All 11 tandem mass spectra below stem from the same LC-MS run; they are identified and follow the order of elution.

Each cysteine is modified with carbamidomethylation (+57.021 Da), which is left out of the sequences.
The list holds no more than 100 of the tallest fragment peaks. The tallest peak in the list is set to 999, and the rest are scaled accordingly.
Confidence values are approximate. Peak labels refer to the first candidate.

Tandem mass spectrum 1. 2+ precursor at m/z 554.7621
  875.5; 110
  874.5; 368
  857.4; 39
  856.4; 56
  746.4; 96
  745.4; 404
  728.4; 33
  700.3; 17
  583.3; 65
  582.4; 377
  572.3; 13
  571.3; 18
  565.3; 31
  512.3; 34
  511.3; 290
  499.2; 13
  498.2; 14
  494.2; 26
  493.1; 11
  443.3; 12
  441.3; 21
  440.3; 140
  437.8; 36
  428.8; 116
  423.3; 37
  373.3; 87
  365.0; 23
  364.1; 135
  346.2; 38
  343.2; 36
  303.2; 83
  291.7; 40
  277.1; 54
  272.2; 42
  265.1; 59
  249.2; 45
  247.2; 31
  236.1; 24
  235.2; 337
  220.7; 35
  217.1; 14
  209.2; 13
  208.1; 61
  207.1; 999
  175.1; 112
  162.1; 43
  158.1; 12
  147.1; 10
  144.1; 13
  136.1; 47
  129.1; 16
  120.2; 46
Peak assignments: [(175.1, "y1 +R"), (303.2, "y2 +Q"), (440.3, "y3 +H"), (511.3, "y4 +A"), (582.4, "y5 +A"), (291.7, "y5^2"), (745.4, "y6 +Y"), (373.3, "y6^2"), (874.5, "y7 +E"), (437.8, "y7^2"), (235.2, "b2 +SF"), (364.1, "b3 +E"), (423.3, "y3-NH3"), (494.2, "y4-NH3"), (565.3, "y5-NH3"), (728.4, "y6-NH3"), (856.4, "y7-H2O"), (428.8, "y7-H2O^2"), (217.1, "b2-H2O"), (346.2, "b3-H2O"), (207.1, "a2"), (120.2, "imm F"), (136.1, "imm Y"), (365.0, "b3 13C"), (441.3, "y3 13C"), (512.3, "y4 13C"), (583.3, "y5 13C"), (746.4, "y6 13C"), (875.5, "y7 13C")]
Candidate: SFEYAAHQR (confidence 99%)
Calculated monoisotopic mass: 1107.5098 Da
Precursor mass error: -0.1 ppm
From protein: Maltokinase (mak, A0R6D9)
Taxon: Mycolicibacterium smegmatis

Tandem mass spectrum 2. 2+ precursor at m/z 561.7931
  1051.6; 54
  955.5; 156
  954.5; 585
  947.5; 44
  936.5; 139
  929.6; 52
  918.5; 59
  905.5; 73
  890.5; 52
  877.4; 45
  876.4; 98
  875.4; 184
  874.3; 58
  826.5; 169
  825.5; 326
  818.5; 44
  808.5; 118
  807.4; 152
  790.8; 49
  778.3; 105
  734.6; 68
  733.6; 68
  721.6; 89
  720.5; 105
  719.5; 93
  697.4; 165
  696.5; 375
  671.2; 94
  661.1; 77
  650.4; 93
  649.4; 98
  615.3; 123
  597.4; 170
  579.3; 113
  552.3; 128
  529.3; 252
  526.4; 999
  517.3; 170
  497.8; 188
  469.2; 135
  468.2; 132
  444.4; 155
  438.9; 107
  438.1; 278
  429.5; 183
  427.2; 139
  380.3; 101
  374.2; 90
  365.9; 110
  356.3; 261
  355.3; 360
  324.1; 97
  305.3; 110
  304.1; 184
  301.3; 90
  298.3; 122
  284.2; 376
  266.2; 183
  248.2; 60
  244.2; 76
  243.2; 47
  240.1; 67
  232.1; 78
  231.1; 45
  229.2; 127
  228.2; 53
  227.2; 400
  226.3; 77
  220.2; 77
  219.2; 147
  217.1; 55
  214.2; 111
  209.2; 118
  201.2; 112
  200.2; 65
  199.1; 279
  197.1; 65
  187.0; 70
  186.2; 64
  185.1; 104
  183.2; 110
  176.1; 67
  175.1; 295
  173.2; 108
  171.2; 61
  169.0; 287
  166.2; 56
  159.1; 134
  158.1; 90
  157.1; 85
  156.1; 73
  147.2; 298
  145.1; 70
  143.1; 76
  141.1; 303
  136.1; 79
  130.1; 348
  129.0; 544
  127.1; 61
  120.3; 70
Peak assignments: [(147.2, "y1 +K"), (284.2, "y2 +H"), (355.3, "y3 +A"), (468.2, "y4 +L"), (597.4, "y5 +E"), (696.5, "y6 +V"), (825.5, "y7 +E"), (954.5, "y8 +E"), (1051.6, "y9 +P"), (169.0, "b2 +AP"), (298.3, "b3 +E"), (427.2, "b4 +E"), (266.2, "y2-H2O"), (141.1, "a2"), (526.4, "b5 or y9^2"), (697.4, "y6 13C"), (826.5, "y7 13C"), (955.5, "y8 13C")]
Candidate: APEEVELAHK (confidence 99%)
Calculated monoisotopic mass: 1121.5717 Da
Precursor mass error: -0.0 ppm
From protein: Pyruvate kinase (pyk, A0QNT2)
Taxon: Mycolicibacterium smegmatis

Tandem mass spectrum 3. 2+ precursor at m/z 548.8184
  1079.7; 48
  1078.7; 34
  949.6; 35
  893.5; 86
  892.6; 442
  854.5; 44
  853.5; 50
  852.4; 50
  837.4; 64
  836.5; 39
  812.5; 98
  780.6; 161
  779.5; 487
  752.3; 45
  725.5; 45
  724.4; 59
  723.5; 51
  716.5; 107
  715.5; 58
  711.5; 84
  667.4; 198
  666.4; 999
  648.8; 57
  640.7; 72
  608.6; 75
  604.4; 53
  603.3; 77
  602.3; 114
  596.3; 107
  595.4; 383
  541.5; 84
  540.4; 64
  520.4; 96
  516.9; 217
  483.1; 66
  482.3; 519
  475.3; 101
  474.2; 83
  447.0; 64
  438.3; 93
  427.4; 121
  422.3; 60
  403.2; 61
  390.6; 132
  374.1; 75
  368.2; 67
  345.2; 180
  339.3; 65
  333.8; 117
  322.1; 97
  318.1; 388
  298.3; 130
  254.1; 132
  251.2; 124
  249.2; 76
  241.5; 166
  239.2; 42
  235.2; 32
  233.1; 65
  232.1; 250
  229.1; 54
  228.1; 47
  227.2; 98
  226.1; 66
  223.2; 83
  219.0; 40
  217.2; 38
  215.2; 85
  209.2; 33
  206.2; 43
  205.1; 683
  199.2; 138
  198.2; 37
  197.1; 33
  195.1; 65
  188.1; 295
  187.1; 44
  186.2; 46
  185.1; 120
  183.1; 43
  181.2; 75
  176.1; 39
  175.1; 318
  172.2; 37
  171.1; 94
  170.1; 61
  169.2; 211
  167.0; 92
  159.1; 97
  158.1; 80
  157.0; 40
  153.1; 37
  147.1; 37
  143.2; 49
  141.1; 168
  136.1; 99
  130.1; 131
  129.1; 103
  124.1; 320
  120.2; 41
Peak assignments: [(175.1, "y1 +R"), (232.1, "y2 +G"), (345.2, "y3 +L"), (482.3, "y4 +H"), (595.4, "y5 +I"), (298.3, "y5^2"), (666.4, "y6 +A"), (333.8, "y6^2"), (779.5, "y7 +L"), (892.6, "y8 +L"), (520.4, "y9^2 +M(+15.99)"), (205.1, "b2 +GM(+15.99)"), (318.1, "b3 +L"), (158.1, "y1-NH3"), (215.2, "y2-NH3"), (403.2, "a4"), (724.4, "a7"), (483.1, "y4 13C"), (596.3, "y5 13C"), (667.4, "y6 13C"), (780.6, "y7 13C"), (893.5, "y8 13C")]
Candidate: GM(+15.99)LLAIHLGR (confidence 99%)
Calculated monoisotopic mass: 1095.6223 Da
Precursor mass error: -0.0 ppm
From protein: Acyl CoA dehydrogenase (MSMEI_6506, I7GBF0)
Taxon: Mycolicibacterium smegmatis

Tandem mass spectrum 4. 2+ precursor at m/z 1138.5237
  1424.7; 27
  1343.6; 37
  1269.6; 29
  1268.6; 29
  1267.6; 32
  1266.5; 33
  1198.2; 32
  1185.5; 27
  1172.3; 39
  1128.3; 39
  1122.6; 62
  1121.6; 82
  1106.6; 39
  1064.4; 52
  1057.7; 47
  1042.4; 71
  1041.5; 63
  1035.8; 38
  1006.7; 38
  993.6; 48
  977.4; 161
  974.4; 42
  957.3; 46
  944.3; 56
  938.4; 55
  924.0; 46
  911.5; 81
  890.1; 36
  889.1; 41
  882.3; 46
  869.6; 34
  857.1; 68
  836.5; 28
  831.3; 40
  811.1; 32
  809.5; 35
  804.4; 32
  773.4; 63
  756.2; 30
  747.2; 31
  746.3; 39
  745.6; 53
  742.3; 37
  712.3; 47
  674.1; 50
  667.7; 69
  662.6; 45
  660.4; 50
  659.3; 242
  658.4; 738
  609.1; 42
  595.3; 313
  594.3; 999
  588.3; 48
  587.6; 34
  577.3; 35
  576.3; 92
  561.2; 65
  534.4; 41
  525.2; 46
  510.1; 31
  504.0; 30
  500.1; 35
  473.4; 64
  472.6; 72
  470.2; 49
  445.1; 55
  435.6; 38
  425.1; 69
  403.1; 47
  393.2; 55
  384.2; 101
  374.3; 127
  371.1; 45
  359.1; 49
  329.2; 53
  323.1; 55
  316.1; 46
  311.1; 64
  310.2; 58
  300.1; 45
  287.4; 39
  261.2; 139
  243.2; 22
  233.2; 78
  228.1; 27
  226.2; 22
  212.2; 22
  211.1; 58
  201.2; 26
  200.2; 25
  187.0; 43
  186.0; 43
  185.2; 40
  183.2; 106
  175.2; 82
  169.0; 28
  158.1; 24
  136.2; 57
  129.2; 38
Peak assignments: [(175.2, "y1 +R"), (393.2, "y3 +AM(+15.99)"), (658.4, "y6 +PPA"), (1041.5, "y10"), (1185.5, "y12 +GS"), (261.2, "b2 +YP"), (374.3, "b3 +L"), (588.3, "b5 +VD"), (158.1, "y1-NH3"), (243.2, "b2-H2O"), (233.2, "a2"), (659.3, "y6 13C")]
Candidate: YPLVDGQGNFGSPGNDPPAAM(+15.99)R (confidence 99%)
Calculated monoisotopic mass: 2275.0328 Da
Precursor mass error: +0.0 ppm
From protein: DNA gyrase subunit A (gyrA, P48354)
Taxon: Mycolicibacterium smegmatis

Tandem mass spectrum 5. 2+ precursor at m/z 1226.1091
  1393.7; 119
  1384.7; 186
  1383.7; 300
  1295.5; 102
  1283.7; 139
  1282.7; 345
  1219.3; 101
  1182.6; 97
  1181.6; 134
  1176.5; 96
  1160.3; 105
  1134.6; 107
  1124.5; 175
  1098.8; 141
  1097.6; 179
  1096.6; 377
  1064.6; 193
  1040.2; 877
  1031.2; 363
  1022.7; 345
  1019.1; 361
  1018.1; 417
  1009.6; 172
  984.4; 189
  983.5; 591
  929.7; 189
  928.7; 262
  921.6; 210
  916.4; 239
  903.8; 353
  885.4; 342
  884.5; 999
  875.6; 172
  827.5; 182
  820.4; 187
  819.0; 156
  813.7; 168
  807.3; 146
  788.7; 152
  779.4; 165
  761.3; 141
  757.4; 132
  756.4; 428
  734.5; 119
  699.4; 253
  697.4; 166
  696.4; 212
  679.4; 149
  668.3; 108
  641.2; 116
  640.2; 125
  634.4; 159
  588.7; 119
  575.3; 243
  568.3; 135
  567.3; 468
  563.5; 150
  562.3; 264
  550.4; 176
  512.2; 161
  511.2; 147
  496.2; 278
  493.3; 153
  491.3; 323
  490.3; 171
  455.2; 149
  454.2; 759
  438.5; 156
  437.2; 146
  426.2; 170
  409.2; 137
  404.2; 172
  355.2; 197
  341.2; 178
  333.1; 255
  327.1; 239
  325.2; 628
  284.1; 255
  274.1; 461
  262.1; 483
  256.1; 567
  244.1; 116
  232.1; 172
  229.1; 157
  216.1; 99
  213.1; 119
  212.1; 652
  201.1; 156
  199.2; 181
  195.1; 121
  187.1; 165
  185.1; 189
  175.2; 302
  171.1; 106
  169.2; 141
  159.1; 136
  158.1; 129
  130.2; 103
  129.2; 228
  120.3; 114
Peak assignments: [(175.2, "y1 +R"), (232.1, "y2 +G"), (333.1, "y3 +T"), (404.2, "y4 +A"), (491.3, "y5 +S"), (562.3, "y6 +A"), (699.4, "y7 +H"), (756.4, "y8 +G"), (827.5, "y9 +A"), (884.5, "y10 +G"), (983.5, "y11 +V"), (1096.6, "y12 +I"), (1282.7, "y14 +GE"), (1383.7, "y15 +T"), (1040.2, "y21^2"), (187.1, "b2 +AD"), (274.1, "b3 +S"), (697.4, "b7"), (158.1, "y1-NH3"), (256.1, "b3-H2O"), (355.2, "b4-H2O"), (567.3, "b6-NH3"), (679.4, "b7-H2O"), (159.1, "a2"), (568.3, "b6-NH3 13C"), (757.4, "y8 13C"), (885.4, "y10 13C"), (984.4, "y11 13C"), (1097.6, "y12 13C"), (1283.7, "y14 13C"), (1384.7, "y15 13C")]
Candidate: ADSVPNLEIETGEIVGAGHASATGR (confidence 99%)
Calculated monoisotopic mass: 2450.2037 Da
Precursor mass error: -0.0 ppm
From protein: FeS assembly protein SufD (MSMEI_3044, I7FLB0)
Taxon: Mycolicibacterium smegmatis

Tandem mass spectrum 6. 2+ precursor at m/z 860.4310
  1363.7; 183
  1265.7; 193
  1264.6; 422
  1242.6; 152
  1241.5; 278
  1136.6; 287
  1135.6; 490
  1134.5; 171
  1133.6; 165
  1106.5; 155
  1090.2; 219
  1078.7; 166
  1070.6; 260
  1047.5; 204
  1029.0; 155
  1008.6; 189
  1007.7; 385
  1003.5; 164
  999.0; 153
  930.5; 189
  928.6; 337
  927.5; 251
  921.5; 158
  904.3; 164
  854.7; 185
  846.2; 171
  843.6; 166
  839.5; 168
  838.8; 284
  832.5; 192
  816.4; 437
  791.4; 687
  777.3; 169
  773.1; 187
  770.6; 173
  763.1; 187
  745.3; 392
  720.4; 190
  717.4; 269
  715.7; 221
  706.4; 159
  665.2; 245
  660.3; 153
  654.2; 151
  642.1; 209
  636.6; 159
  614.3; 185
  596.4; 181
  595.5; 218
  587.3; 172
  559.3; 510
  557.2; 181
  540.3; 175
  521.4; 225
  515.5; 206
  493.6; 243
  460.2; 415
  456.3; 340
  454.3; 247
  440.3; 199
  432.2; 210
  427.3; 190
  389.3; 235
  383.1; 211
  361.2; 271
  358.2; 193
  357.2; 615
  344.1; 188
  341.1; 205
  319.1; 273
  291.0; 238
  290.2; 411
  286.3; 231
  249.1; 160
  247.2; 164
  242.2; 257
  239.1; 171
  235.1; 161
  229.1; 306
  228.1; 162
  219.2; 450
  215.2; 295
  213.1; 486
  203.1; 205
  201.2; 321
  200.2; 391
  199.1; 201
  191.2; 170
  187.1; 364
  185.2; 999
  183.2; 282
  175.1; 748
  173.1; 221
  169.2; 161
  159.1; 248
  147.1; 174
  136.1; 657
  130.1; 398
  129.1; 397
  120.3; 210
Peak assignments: [(175.1, "y1 +R"), (361.2, "y3 +SV"), (791.4, "y7"), (1007.7, "y9 +SE"), (1078.7, "y10 +A"), (1135.6, "y11 +G"), (1264.6, "y12 +E"), (1363.7, "y13 +V"), (229.1, "b2 +DL"), (357.2, "b3 +Q"), (456.3, "b4 +V"), (614.3, "a6"), (358.2, "b3 13C"), (1008.6, "y9 13C"), (1136.6, "y11 13C"), (1265.7, "y12 13C")]
Candidate: DLQVEGASEPVSFSVR (confidence 99%)
Calculated monoisotopic mass: 1718.8475 Da
Precursor mass error: -0.0 ppm
From protein: Ribose transport ATP-binding protein RbsA (MSMEG_3602, A0QYB7)
Taxon: Mycolicibacterium smegmatis

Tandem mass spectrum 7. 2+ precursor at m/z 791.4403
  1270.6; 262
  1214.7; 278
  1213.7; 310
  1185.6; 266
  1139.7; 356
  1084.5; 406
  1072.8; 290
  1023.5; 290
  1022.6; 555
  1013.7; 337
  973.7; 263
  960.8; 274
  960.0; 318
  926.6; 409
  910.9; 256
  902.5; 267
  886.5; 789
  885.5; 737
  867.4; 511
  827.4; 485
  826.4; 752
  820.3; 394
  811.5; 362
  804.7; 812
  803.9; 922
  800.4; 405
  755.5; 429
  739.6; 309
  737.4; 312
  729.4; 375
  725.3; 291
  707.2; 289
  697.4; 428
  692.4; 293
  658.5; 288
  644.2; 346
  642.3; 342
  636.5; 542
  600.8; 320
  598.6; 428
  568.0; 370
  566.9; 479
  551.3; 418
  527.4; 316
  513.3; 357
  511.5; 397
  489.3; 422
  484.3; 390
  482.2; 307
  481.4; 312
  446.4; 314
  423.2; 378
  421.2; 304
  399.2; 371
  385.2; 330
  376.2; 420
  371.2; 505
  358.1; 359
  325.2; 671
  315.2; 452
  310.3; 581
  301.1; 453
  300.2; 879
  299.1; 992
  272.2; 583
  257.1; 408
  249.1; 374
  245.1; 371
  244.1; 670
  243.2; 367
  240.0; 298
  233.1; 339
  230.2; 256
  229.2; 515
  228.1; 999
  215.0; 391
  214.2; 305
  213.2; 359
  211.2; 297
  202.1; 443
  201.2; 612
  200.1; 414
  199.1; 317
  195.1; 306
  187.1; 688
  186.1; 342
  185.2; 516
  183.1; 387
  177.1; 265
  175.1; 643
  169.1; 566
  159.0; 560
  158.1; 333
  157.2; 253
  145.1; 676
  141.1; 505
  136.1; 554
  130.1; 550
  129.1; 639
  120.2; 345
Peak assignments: [(244.1, "y2 +PK"), (315.2, "y3 +A"), (729.4, "y7"), (187.1, "b2 +AD"), (399.2, "b4 +IV"), (129.1, "y1-H2O"), (169.1, "b2-H2O"), (159.0, "a2"), (272.2, "a3")]
Candidate: ADIVILDIEDAVAPK (confidence 90%)
Calculated monoisotopic mass: 1580.8661 Da
Precursor mass error: -0.1 ppm
From protein: HpcH/HpaI aldolase/citrate lyase family protein, putative (MSMEG_2667, A0QVR7)
Taxon: Mycolicibacterium smegmatis

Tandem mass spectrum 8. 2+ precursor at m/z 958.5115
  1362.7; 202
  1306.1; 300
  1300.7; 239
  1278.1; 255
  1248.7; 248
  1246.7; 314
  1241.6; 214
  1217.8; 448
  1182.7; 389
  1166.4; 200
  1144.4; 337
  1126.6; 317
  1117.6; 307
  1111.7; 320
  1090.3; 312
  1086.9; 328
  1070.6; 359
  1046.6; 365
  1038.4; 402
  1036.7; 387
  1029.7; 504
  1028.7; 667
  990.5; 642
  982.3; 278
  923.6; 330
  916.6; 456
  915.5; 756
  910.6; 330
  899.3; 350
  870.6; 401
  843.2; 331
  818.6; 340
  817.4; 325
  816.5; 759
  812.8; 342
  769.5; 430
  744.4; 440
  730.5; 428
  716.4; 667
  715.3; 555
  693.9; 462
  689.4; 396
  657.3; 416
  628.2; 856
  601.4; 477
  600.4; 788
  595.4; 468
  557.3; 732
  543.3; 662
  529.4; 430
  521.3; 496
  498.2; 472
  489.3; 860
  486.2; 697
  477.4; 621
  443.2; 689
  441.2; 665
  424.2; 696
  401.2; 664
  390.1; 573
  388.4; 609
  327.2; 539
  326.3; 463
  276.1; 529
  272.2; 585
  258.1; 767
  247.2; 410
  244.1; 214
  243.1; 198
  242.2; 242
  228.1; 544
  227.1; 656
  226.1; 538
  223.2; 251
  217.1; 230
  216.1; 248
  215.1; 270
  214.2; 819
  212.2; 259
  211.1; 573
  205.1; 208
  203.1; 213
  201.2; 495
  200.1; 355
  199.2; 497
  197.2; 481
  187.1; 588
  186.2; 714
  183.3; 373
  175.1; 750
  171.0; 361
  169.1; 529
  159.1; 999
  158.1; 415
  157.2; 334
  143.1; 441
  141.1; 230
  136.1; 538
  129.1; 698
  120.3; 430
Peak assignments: [(175.1, "y1 +R"), (600.4, "y5"), (715.3, "y6 +D"), (816.5, "y7 +T"), (915.5, "y8 +V"), (1028.7, "y9 +L"), (1246.7, "y11 +AM(+15.99)"), (327.2, "b4"), (424.2, "b5-H2O"), (157.2, "a2 or y1-H2O"), (817.4, "y7 13C"), (916.6, "y8 13C"), (1029.7, "y9 13C")]
Candidate: LAAADLDAM(+15.99)LVTDLVNVR (confidence 90%)
Calculated monoisotopic mass: 1915.0085 Da
Precursor mass error: -0.0 ppm
From protein: Cytoplasmic peptidase PepQ (pepQ, I7FL25)
Taxon: Mycolicibacterium smegmatis

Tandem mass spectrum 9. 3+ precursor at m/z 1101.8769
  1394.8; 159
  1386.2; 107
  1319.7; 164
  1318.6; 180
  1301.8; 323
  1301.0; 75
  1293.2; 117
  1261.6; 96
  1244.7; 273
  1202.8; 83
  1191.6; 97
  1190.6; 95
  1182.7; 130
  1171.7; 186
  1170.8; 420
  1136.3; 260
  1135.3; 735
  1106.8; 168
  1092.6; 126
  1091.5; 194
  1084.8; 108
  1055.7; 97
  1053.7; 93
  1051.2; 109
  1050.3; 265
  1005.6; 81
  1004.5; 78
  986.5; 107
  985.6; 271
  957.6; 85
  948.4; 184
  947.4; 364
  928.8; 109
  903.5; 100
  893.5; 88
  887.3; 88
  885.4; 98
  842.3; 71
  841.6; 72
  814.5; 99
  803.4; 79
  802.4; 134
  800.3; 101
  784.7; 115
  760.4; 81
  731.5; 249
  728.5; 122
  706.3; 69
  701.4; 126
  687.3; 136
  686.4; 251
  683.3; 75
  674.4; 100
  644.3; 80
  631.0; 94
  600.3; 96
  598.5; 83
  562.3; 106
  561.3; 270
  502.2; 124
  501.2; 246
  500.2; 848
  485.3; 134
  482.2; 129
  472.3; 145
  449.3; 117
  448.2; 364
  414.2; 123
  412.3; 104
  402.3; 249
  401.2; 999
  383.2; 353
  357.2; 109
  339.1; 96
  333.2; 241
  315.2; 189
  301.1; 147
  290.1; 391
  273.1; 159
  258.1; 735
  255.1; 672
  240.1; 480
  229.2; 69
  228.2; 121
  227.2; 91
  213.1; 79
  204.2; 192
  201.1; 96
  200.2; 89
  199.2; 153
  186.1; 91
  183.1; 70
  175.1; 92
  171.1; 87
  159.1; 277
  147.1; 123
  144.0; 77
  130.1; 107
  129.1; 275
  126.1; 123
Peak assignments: [(175.1, "y1 +R"), (414.2, "y4 +APA"), (485.3, "y5 +A"), (600.3, "y6 +D"), (841.6, "y8 +KL"), (928.8, "y18^2"), (258.1, "b6^2"), (1191.6, "b13"), (228.2, "y2-H2O"), (683.3, "b8-NH3"), (129.1, "a2"), (186.1, "a3")]
Candidate: GVGATENAEGFGTEQMVADTAALIEKLDAAPAR (confidence 90%)
Calculated monoisotopic mass: 3302.6089 Da
Precursor mass error: -0.0 ppm

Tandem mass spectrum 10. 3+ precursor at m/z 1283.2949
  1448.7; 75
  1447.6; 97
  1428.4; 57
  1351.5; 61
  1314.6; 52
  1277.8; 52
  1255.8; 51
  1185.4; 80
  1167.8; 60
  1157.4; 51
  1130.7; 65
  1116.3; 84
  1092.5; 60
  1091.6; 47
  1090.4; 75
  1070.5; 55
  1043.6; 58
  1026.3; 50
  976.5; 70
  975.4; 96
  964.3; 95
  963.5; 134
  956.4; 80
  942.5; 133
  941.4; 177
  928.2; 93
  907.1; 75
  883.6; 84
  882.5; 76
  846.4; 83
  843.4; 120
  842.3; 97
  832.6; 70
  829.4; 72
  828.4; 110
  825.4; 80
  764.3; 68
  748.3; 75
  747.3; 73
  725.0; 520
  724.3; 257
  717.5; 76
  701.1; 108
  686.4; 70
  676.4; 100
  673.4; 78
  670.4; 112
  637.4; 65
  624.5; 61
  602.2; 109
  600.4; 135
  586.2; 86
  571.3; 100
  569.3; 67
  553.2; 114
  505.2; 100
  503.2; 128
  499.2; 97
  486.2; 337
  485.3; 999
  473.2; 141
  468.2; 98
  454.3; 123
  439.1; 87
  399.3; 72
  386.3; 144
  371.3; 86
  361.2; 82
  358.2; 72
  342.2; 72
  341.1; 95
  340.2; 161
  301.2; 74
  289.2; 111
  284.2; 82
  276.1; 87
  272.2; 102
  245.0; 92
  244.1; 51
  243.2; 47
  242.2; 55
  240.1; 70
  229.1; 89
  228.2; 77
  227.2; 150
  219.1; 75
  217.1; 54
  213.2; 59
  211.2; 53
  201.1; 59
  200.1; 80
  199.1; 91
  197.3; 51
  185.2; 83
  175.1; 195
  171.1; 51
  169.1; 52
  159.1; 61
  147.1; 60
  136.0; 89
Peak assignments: [(175.1, "y1 +R"), (289.2, "y2 +N"), (485.3, "y4 +PV"), (747.3, "y6 +FD"), (846.4, "y7 +V"), (975.4, "y8 +E"), (1090.4, "y9 +D"), (1447.6, "y12 +PPY"), (724.3, "y12^2"), (219.1, "b2 +AF"), (276.1, "b3 +G"), (503.2, "b5 +IN"), (842.3, "b8 +PEL"), (941.4, "b9 +V"), (272.2, "y2-NH3"), (468.2, "y4-NH3"), (828.4, "y7-H2O"), (825.4, "b8-NH3"), (883.6, "b18-H2O^2"), (600.4, "y5 or b6"), (136.0, "imm Y"), (486.2, "y4 13C"), (942.5, "b9 13C"), (1448.7, "y12 13C")]
Candidate: AFGINPELVPSGEQSSLGLLDEFPPYDEVFDPVNR (confidence 90%)
Calculated monoisotopic mass: 3846.8629 Da
Precursor mass error: +0.0 ppm

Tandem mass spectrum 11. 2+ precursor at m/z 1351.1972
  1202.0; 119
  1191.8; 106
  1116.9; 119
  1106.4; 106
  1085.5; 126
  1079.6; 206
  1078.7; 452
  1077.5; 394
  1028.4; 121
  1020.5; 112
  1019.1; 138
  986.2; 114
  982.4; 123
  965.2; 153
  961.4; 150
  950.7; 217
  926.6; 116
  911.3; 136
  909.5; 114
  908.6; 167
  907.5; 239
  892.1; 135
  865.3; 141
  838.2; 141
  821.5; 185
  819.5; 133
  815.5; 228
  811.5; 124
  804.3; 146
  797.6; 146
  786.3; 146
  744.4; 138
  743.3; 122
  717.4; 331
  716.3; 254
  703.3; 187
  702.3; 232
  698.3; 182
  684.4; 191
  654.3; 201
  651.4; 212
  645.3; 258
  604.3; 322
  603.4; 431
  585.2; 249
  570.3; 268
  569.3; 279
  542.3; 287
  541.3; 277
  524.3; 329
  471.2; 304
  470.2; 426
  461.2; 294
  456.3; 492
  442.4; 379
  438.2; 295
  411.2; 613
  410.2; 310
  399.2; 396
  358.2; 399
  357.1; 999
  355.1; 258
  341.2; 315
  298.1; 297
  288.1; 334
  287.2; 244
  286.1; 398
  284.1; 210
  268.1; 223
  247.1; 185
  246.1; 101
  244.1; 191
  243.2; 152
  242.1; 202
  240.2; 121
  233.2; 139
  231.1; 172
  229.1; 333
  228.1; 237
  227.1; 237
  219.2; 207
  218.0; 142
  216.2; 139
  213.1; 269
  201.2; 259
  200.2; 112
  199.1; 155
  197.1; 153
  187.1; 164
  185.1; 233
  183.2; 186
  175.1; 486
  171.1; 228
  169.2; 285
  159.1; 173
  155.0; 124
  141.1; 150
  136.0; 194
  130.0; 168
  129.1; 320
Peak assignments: [(175.1, "y1 +R"), (246.1, "y2 +A"), (907.5, "y9"), (1077.5, "y11 +AV"), (129.1, "b2 +AG"), (242.1, "b3 +L"), (357.1, "b4 +D"), (470.2, "b5 +I"), (569.3, "b6 +V"), (716.3, "b7 +F"), (815.5, "b8 +V"), (228.1, "y2-H2O"), (229.1, "y2-NH3"), (698.3, "b7-H2O"), (541.3, "a6"), (136.0, "imm Y"), (908.6, "y9 13C")]
Candidate: AGLDIVFVPEAYSFDAVSGLGYLAAR (confidence 90%)
Calculated monoisotopic mass: 2700.3799 Da
Precursor mass error: -0.0 ppm
From protein: Luciferase-like oxidoreductase (MSMEI_6425, I7GFZ2)
Taxon: Mycolicibacterium smegmatis

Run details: The sample analysed here came from Mycolicibacterium smegmatis. The sample: material: whole cells; medium: Middlebrook 7H9; time: mid-exponential phase (OD600 0.8); genotype: nagA deletion mutant. Enzyme used for proteolysis: trypsin. The experiment used Orbitrap Fusion as its mass spectrometer. Low-resolution MS/MS; allow 0.5 m/z on fragment masses.